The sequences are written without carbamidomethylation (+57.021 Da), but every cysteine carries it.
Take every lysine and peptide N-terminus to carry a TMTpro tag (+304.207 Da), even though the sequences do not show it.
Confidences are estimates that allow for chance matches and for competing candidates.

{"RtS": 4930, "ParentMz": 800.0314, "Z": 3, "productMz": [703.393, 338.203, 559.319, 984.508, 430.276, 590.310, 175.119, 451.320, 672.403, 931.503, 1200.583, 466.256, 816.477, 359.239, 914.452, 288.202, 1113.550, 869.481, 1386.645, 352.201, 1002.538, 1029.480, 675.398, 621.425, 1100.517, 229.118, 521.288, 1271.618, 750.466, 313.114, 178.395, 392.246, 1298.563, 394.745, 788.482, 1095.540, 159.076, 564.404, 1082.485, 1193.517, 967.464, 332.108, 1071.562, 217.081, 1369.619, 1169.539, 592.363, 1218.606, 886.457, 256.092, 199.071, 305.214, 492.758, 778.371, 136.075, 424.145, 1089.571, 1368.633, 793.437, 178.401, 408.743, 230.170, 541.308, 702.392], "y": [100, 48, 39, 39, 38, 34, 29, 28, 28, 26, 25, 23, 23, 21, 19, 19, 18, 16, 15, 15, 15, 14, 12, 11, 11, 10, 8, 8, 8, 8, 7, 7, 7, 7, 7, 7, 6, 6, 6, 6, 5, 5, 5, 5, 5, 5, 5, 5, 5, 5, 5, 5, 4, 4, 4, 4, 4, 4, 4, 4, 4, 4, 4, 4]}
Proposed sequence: SES(ph)LIDASEDS(ph)QLEAAIR
Est. probability: 99%
PTMs: phosphorylation on S3 and phosphorylation on S11
Formula: C87[13C]7H159N23[15N]2O43P2
Share of listed intensity explained: 72%
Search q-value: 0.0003
Protein: UBX domain-containing protein 7 (UBXN7, O94888)
Measured neutral mass: 2397.072 Da
Order not fixed by the main ion series: S3-I5, S8-E9, S11-Q12
Fragment assignments: {"175.119": "y1", "288.202": "y2", "359.239": "y3", "430.276": "y4", "559.319": "y5", "672.403": "y6", "967.464": "y8", "1082.485": "y9", "1298.563": "y11", "392.246": "b1", "521.288": "b2", "914.452": "b5", "1029.480": "b6", "1100.517": "b7", "541.308": "y5-H2O", "869.481": "y8-H3PO4", "984.508": "y9-H3PO4", "492.758": "y9-H3PO4 2+", "1113.550": "y10-H3PO4", "1193.517": "y10-H2O", "1200.583": "y11-H3PO4", "1271.618": "y12-H3PO4", "1386.645": "y13-H3PO4", "590.310": "b3-H3PO4", "703.393": "b4-H3PO4", "816.477": "b5-H3PO4", "931.503": "b6-H3PO4", "1002.538": "b7-H3PO4", "1089.571": "b8-H3PO4", "1169.539": "b8-H2O", "1218.606": "b9-H3PO4", "886.457": "a5", "159.076": "AS internal", "199.071": "SE-H2O internal", "217.081": "SE internal", "229.118": "ID internal", "332.108": "SED internal", "305.214": "whole tag"}

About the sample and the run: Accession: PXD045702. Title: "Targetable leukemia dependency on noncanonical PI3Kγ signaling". organism=Homo sapiens. Urea lysis, reduction/alkylation, LysC/trypsin digestion, TMTpro-18plex labelling, Fe-NTA phosphopeptide enrichment (mini-phos), StageTip desalting; nanoLC on Accucore C18 column, Orbitrap Fusion Lumos with FAIMSpro, high-resolution MS2. Sample conditions: extract: phosphopeptide enrichment (Fe-NTA). Digestion of the proteins employed trypsin. MS instrument: Orbitrap Fusion Lumos | fragmentation: HCD.